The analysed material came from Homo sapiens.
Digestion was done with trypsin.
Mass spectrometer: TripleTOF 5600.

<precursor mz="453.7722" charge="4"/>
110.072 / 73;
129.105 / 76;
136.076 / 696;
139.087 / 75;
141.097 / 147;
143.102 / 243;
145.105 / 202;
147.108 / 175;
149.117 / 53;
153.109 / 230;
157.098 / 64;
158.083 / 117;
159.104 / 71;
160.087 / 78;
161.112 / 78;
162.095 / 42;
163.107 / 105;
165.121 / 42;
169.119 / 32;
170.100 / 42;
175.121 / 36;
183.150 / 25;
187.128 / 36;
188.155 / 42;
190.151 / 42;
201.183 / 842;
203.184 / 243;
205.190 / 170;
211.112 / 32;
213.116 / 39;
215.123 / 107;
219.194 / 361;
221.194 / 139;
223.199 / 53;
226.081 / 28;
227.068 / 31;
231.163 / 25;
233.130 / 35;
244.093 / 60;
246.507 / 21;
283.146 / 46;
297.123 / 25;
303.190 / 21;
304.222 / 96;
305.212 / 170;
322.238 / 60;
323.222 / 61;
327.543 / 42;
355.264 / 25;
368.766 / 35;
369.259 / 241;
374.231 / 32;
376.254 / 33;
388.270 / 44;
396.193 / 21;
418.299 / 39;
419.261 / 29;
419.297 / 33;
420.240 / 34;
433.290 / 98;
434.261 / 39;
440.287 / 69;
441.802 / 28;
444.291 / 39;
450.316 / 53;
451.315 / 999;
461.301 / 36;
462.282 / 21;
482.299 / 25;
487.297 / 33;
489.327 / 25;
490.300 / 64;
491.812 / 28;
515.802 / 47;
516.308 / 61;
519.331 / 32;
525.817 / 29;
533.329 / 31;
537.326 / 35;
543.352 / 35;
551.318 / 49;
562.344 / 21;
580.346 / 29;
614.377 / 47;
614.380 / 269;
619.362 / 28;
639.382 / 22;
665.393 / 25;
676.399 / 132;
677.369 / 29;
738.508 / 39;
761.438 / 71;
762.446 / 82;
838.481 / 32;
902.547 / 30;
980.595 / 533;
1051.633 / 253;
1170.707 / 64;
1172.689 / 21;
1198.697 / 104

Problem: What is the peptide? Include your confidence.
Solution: [+304.2054]-K[+304.2054]QDAFYK[+304.2054]
Confidence: very high, 99%

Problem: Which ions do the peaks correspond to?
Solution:
y1	451.315
imm Y	136.076
b3	980.595
y2	614.380
b4	1051.633
b1++	369.259
cleaved tag	305.212
b5	1198.697
b2++	433.290
y3	761.438
a5	1170.707

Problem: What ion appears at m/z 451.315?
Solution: What appears at m/z 451.315 is y1, namely the last residue (K), charge 1+.

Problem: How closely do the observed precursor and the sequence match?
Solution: The error is -6.2 ppm, given a calculated m/z of 453.7750.